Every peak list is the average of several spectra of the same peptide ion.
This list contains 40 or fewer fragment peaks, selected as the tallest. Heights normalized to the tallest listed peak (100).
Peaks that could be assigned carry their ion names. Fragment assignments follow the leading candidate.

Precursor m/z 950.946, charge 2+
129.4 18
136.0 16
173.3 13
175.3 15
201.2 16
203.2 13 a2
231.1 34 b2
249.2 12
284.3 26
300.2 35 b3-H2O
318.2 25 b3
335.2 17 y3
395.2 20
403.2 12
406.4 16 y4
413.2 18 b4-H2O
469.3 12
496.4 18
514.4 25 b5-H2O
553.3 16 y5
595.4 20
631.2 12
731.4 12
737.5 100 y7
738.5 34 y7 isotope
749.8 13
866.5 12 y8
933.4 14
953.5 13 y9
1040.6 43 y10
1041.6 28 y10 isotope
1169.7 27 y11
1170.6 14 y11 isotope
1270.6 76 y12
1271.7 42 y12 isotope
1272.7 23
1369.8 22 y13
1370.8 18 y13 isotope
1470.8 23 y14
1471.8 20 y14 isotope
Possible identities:
  TESLTVTESSEPSFAGMK (confidence 0.99)
Chemical formula: C80H129N19O32S | Intensity explained: 71% | Backbone bonds with an ion: 13 of 17 | Residues whose order the peaks leave open: T1-E2, P12-S13, G16-K18

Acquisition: The sample was obtained from Zea mays. The spectra were recorded with HCD fragmentation. Low-resolution MS/MS; allow 0.5 m/z on fragment masses.